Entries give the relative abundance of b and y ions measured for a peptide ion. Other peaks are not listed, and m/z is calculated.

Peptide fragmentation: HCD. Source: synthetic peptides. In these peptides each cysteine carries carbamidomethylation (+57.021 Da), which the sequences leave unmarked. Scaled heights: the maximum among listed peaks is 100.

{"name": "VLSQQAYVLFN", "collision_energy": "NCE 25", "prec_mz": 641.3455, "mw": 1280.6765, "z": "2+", "ms2": [[1149.63, 12, "b10"], [1002.56, 71, "b9"], [889.48, 84, "b8"], [790.41, 46, "b7"], [655.34, 8, "y5"], [627.35, 16, "b6"], [492.28, 11, "y4"], [393.21, 28, "y3"], [280.13, 100, "y2"], [213.16, 15, "b2"], [133.06, 63, "y1"]]}

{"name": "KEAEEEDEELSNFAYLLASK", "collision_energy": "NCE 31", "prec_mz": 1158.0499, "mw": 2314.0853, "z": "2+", "ms2": [[1986.92, 4, "y17"], [1897.83, 12, "b16"], [1857.88, 10, "y16"], [1784.75, 17, "b15"], [1728.83, 15, "y15"], [1621.69, 37, "b14"], [1599.79, 23, "y14"], [1550.65, 14, "b13"], [1484.76, 28, "y13"], [1403.58, 22, "b12"], [1355.72, 28, "y12"], [1289.54, 17, "b11"], [1226.68, 37, "y11"], [1202.51, 41, "b10"], [1113.59, 52, "y10"], [1089.42, 50, "b9"], [1026.56, 24, "y9"], [960.38, 28, "b8"], [949.42, 13, "b16++"], [912.52, 15, "y8"], [892.88, 27, "b15++"], [831.34, 49, "b7"], [811.35, 48, "b14++"], [775.83, 93, "b13++"], [765.45, 31, "y7"], [716.31, 29, "b6"], [702.29, 22, "b12++"], [694.41, 59, "y6"], [645.27, 12, "b11++"], [601.76, 8, "b10++"], [587.27, 26, "b5"], [531.35, 66, "y5"], [458.22, 25, "b4"], [418.27, 100, "y4"], [329.18, 14, "b3"], [305.18, 93, "y3"], [258.14, 20, "b2"], [234.14, 65, "y2"], [147.11, 22, "y1"]]}

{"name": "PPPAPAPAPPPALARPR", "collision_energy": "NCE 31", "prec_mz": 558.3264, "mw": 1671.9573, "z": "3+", "ms2": [[1142.68, 5, "y11"], [974.59, 6, "y9"], [877.54, 11, "y8"], [788.46, 17, "y16++"], [739.93, 100, "y15++"], [699.38, 30, "b8"], [655.89, 73, "y13++"], [607.36, 10, "y12++"], [571.84, 42, "y11++"], [531.29, 12, "b6"], [523.32, 4, "y10++"], [487.80, 60, "y9++"], [439.27, 10, "y8++"], [363.20, 23, "b4"], [195.11, 15, "b2"], [175.12, 27, "y1"]]}

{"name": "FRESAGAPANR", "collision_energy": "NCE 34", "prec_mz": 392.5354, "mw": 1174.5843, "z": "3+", "ms2": [[719.35, 15, "b7"], [648.31, 59, "b6"], [591.29, 5, "b5"], [585.31, 5, "y6"], [520.25, 6, "b4"], [457.25, 100, "y4"], [360.20, 59, "y3"], [304.18, 4, "b2"], [289.16, 12, "y2"], [229.13, 77, "y4++"], [175.12, 29, "y1"]]}

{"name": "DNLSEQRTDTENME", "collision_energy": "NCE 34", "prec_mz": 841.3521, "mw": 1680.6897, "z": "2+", "ms2": [[1403.60, 9, "b12"], [1339.54, 10, "y11"], [1289.56, 13, "b11"], [1252.51, 5, "y10"], [1160.52, 5, "b10"], [1123.47, 8, "y9"], [1059.47, 15, "b9"], [995.41, 7, "y8"], [944.44, 4, "b8"], [843.40, 8, "b7"], [430.19, 4, "b4"], [393.14, 5, "y3"], [343.16, 19, "b3"], [279.10, 29, "y2"], [230.08, 100, "b2"], [148.06, 25, "y1"]]}